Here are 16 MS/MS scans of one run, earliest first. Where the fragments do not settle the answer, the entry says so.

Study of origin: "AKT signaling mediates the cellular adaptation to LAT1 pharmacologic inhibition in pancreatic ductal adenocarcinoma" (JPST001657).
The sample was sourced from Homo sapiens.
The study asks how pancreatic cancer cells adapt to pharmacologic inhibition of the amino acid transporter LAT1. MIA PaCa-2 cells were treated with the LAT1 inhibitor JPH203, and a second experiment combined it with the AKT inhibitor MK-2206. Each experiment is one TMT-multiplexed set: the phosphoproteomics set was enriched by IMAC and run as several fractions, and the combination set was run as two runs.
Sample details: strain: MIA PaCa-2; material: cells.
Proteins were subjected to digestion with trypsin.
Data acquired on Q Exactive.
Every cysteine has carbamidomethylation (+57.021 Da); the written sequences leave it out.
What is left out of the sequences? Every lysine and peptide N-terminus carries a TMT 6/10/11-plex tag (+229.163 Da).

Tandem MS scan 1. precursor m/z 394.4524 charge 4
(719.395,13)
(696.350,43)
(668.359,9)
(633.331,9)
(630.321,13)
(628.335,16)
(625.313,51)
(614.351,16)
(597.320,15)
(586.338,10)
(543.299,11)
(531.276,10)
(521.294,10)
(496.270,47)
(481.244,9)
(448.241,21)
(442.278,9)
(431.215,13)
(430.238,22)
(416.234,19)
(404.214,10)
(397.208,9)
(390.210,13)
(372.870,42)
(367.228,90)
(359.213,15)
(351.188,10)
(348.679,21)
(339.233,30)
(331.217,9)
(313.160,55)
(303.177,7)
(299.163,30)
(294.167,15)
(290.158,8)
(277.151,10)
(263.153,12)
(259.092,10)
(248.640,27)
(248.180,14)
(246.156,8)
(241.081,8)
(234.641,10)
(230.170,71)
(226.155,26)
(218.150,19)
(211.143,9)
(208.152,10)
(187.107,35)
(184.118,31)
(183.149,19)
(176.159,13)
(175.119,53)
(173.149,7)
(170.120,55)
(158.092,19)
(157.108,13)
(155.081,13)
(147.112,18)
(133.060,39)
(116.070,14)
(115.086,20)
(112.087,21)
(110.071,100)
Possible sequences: none found

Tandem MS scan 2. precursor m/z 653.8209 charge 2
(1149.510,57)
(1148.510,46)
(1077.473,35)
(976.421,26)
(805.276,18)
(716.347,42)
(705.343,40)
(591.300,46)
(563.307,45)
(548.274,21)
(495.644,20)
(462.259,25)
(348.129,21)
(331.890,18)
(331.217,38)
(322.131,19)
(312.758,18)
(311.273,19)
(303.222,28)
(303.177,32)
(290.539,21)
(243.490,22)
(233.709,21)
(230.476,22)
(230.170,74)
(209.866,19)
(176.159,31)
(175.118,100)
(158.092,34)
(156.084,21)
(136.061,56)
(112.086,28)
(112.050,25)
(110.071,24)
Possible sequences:
#1 TMENQGNQR: 85%
Mods: only the fixed ones
Formula: C48[13C]4H88N17[15N]O19S
Calculated mass: 1305.6298 Da
Share of listed intensity explained: 50%
From protein: Ran-binding protein 6 (RANBP6, O60518)
Protein's organism: Homo sapiens
Annotation:
mz,ion
175.118,y1
303.177,y2
716.347,y6
976.421,y8
331.217,b1
462.259,b2
591.300,b3
705.343,b4
158.092,y1-NH3
303.222,a1
563.307,a3
112.086,immonium R-NH3
230.170,tag ion

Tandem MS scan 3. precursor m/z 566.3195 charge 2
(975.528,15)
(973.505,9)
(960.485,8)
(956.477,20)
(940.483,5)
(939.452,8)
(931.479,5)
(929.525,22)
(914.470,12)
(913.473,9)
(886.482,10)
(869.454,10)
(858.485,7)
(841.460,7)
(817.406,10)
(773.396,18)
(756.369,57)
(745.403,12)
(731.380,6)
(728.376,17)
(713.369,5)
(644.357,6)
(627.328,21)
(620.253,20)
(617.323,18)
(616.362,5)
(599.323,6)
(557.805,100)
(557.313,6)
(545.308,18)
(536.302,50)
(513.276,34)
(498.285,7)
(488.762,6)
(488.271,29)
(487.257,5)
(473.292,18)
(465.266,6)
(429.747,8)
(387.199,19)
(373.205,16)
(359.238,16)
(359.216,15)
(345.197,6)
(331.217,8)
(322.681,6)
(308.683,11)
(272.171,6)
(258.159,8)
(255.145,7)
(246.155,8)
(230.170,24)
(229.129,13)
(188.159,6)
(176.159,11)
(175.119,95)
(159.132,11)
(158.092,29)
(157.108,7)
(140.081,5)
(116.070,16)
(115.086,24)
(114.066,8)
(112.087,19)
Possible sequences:
#1 EREEIAR: 85%
Mods: only the fixed ones
Formula: C44[13C]4H83N14[15N]O16
Calculated mass: 1130.6247 Da
Share of listed intensity explained: 52%
Annotation:
mz,ion
175.119,y1
246.155,y2
359.238,y3
617.323,y5
359.216,b1
644.357,b3
773.396,b4
387.199,b4(2+)
886.482,b5
157.108,y1-H2O
158.092,y1-NH3
229.129,y2-NH3
498.285,b2-NH3
627.328,b3-NH3
756.369,b4-NH3
869.454,b5-NH3
940.483,b6-NH3
331.217,a1
616.362,a3
745.403,a4
858.485,a5
557.313,precursor-H2O(2+)
557.805,precursor-NH3(2+)
112.087,immonium R-NH3
230.170,tag ion

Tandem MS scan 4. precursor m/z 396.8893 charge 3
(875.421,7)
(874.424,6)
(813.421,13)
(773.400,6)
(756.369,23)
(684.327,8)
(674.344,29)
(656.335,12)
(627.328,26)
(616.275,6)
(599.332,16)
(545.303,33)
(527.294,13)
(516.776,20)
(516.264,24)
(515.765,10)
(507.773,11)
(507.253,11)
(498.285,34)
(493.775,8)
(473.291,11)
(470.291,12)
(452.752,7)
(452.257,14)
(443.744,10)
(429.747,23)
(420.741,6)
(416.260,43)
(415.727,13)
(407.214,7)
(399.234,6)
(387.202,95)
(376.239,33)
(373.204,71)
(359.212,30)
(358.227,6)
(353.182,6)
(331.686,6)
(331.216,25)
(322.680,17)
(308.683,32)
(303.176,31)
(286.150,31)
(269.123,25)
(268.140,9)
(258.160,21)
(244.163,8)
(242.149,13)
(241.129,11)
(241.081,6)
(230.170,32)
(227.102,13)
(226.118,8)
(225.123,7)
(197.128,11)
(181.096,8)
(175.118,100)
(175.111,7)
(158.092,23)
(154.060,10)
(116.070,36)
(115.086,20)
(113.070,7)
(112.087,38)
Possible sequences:
#1 EREELQR: 95%
Mods: only the fixed ones
Formula: C46[13C]4H86N15[15N]O17
Calculated mass: 1187.6461 Da
Share of listed intensity explained: 58%
From protein: Protein KRI1 homolog (KRI1, Q8N9T8)
Protein's organism: Homo sapiens
Annotation:
mz,ion
175.118,y1
303.176,y2
416.260,y3
545.303,y4
674.344,y5
415.727,y6(2+)
359.212,b1
258.160,b2(2+)
322.680,b3(2+)
773.400,b4
387.202,b4(2+)
443.744,b5(2+)
507.773,b6(2+)
158.092,y1-NH3
286.150,y2-NH3
399.234,y3-NH3
527.294,y4-H2O
656.335,y5-H2O
813.421,y6-NH3
407.214,y6-NH3(2+)
498.285,b2-NH3
627.328,b3-NH3
756.369,b4-NH3
331.216,a1
242.149,int LQ
112.087,immonium R-NH3
230.170,tag ion

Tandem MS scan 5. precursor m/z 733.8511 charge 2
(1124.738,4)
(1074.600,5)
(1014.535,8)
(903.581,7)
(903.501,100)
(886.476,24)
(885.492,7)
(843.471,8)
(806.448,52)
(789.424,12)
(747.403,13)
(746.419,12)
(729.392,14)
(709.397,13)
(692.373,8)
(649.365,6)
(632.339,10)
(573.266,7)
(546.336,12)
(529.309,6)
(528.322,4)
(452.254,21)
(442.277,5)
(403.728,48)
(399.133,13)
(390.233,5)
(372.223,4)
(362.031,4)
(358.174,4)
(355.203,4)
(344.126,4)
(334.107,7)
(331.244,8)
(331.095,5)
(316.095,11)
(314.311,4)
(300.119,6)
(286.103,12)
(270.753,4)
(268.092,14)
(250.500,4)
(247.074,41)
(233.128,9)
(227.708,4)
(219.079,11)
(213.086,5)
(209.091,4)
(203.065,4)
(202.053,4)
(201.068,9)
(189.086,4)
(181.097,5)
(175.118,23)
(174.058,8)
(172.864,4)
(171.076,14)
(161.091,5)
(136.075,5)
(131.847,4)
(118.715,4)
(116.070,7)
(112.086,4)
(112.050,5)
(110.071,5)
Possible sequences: unassigned

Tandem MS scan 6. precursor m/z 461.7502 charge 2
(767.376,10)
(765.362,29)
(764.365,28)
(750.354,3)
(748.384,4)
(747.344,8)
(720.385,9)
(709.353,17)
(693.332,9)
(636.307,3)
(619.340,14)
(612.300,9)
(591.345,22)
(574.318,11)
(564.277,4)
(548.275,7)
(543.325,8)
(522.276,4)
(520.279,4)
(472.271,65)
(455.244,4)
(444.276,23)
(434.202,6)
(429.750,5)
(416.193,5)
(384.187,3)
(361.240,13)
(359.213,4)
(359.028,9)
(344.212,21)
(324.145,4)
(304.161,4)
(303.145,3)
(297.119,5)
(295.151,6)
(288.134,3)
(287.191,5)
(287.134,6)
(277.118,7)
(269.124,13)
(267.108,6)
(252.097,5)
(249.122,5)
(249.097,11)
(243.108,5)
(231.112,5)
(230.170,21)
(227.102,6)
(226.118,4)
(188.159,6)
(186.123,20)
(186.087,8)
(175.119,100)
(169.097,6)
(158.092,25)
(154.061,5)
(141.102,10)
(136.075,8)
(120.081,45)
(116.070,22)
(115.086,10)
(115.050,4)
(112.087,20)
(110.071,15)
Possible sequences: no reliable match

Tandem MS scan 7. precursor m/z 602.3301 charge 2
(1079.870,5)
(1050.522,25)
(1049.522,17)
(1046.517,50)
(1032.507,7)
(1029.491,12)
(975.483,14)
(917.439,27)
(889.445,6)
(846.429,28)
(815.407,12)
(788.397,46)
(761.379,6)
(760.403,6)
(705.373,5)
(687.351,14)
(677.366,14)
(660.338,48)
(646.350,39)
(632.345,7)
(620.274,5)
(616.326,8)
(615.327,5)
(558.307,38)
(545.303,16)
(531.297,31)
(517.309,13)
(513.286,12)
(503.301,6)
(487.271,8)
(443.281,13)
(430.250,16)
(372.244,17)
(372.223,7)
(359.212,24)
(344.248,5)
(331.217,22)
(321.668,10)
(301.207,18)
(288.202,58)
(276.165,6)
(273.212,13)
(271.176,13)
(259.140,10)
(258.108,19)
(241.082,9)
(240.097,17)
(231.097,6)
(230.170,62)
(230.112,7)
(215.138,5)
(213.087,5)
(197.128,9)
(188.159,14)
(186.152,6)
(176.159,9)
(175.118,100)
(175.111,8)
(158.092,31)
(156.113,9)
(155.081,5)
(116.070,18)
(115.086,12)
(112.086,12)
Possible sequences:
#1 AGAETEAGLR: 90%
Mods: only the fixed ones
Formula: C47[13C]4H87N14[15N]O18
Calculated mass: 1202.6458 Da
Share of listed intensity explained: 46%
From protein: Envoplakin-like protein (EVPLL, A8MZ36)
Protein's organism: Homo sapiens
Annotation:
mz,ion
175.118,y1
288.202,y2
545.303,y5
646.350,y6
846.429,y8
301.207,b1
558.307,b4
788.397,b6
158.092,y1-NH3
271.176,y2-NH3
273.212,a1
760.403,a6
240.097,int GAE-H2O
258.108,int GAE
112.086,immonium R-NH3
230.170,tag ion

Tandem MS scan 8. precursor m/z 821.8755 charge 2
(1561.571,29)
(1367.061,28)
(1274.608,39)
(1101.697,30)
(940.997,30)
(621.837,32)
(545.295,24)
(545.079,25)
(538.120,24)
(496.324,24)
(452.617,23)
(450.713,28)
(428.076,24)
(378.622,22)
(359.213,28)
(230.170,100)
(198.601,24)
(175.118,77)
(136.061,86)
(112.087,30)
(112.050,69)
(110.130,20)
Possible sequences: not identified

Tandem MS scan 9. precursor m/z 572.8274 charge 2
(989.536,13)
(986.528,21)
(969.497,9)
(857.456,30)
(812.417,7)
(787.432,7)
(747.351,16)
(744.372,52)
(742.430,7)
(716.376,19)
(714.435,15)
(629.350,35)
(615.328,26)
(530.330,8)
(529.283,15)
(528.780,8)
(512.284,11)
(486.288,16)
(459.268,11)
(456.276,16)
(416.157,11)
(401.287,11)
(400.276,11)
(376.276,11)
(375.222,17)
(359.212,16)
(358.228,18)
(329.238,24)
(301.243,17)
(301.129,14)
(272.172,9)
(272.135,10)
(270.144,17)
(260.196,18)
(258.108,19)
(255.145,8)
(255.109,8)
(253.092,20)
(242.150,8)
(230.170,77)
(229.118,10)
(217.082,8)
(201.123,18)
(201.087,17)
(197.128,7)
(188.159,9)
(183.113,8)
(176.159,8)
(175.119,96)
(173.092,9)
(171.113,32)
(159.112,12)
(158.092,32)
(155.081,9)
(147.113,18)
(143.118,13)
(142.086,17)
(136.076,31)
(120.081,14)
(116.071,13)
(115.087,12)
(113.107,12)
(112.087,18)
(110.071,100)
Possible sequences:
#1 QQEEILR: 85%
Mods: only the fixed ones
Formula: C46[13C]4H86N13[15N]O16
Calculated mass: 1143.6451 Da
Share of listed intensity explained: 34%
Annotation:
mz,ion
175.119,y1
401.287,y3
530.330,y4
787.432,y6
358.228,b1
486.288,b2
615.328,b3
744.372,b4
857.456,b5
158.092,y1-NH3
716.376,a4
112.087,immonium R-NH3
230.170,tag ion

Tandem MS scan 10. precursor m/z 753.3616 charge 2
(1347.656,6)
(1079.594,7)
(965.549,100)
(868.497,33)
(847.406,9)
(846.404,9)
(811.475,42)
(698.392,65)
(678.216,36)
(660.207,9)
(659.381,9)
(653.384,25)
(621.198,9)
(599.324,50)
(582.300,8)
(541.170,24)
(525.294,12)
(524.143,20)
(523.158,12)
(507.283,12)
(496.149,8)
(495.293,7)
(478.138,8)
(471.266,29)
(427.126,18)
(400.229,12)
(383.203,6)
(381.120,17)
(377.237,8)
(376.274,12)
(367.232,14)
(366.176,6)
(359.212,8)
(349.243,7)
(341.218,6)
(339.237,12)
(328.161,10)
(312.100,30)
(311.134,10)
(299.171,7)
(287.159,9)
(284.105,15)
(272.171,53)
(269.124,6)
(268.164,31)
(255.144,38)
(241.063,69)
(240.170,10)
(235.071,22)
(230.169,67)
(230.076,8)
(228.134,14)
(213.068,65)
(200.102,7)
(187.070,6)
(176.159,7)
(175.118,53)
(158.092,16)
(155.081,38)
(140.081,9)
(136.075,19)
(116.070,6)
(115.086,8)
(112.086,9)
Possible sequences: no reliable match

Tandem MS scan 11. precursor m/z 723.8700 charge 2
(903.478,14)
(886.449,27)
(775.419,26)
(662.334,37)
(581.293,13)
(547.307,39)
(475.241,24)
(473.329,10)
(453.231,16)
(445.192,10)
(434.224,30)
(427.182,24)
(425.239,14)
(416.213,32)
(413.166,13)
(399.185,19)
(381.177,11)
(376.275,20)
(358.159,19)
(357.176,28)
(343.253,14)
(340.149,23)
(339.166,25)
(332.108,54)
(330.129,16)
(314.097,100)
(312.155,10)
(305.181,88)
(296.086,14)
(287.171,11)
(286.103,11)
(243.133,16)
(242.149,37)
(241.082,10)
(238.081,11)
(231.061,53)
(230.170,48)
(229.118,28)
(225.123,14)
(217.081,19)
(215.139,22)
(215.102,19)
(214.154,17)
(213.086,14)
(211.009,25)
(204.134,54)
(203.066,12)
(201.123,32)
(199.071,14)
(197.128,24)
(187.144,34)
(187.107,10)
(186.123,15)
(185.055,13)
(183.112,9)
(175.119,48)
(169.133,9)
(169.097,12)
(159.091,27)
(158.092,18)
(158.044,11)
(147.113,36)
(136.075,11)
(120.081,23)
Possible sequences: unknown

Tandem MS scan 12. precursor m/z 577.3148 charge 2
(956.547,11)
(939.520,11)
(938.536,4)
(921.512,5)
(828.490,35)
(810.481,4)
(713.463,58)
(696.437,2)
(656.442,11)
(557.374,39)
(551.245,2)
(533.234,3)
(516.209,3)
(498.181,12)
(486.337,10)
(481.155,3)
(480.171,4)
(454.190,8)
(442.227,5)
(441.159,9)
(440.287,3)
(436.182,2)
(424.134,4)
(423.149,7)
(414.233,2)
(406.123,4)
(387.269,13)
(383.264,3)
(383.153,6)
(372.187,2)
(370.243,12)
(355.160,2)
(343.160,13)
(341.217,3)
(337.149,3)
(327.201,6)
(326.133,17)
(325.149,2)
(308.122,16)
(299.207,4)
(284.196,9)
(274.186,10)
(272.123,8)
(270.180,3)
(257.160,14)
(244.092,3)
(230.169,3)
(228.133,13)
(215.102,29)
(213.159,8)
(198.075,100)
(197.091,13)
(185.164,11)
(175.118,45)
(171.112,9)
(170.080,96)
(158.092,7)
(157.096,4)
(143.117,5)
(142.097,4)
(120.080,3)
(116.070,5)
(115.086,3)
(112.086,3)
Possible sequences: unassigned

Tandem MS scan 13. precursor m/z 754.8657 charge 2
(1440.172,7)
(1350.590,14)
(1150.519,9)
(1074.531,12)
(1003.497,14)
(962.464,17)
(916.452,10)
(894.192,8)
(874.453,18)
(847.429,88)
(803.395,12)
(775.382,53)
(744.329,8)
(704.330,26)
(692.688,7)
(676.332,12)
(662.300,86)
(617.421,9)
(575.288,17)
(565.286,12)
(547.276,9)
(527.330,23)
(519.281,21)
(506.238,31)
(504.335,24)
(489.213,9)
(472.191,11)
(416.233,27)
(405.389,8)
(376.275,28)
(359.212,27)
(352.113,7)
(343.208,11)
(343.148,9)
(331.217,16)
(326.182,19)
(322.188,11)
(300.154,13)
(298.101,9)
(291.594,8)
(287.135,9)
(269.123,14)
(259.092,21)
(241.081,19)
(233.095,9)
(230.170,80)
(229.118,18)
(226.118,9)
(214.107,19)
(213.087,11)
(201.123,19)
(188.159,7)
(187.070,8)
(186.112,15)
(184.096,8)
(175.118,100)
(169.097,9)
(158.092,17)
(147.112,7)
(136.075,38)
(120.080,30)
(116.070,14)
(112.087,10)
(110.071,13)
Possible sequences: not identified

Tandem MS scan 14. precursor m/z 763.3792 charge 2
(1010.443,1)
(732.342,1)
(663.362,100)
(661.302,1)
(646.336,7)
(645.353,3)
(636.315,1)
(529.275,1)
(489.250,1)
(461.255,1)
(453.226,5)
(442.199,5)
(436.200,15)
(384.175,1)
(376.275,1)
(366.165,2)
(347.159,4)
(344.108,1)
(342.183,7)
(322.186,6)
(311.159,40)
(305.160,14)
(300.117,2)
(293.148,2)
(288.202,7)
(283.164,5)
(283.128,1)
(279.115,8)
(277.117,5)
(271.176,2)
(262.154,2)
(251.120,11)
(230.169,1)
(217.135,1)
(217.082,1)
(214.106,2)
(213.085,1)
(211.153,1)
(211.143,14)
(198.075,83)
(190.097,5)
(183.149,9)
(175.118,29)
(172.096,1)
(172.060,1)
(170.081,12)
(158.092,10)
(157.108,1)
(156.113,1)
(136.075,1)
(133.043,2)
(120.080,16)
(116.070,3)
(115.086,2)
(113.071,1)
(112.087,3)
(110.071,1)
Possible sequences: not identified

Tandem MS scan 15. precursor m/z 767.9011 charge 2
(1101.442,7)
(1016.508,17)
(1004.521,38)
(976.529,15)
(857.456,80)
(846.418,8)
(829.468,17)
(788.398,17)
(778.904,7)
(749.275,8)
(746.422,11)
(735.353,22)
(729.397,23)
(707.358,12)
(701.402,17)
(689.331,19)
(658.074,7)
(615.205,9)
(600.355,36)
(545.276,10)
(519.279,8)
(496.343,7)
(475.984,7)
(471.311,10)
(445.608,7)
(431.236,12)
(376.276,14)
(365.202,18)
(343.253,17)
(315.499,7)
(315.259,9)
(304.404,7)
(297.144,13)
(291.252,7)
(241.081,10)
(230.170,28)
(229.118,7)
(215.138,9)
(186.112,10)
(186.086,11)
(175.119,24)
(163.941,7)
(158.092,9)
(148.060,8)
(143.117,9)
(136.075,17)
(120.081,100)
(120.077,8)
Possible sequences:
#1 LQEEQFVNAVE: 90%
Mods: only the fixed ones
Formula: C65[13C]4H108N15[15N]O23
Calculated mass: 1533.7878 Da
Share of listed intensity explained: 54%
From protein: Xaa-Arg dipeptidase (PM20D2, Q8IYS1)
Protein's organism: Homo sapiens
Annotation:
mz,ion
148.060,y1
343.253,b1
471.311,b2
600.355,b3
729.397,b4
857.456,b5
1004.521,b6
229.118,y2-H2O
788.398,y7-H2O
315.259,a1
701.402,a4
976.529,a6
158.092,int NA-CO
186.086,int NA
120.081,immonium F
230.170,tag ion

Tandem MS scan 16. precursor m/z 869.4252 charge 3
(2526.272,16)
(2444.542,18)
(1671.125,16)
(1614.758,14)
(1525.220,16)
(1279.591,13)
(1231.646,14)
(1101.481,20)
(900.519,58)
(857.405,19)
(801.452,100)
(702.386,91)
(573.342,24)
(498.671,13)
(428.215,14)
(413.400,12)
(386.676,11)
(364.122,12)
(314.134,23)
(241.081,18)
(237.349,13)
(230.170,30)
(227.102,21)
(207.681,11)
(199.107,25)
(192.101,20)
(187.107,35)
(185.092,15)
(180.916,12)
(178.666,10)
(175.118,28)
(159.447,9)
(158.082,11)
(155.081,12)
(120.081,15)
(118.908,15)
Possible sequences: unidentified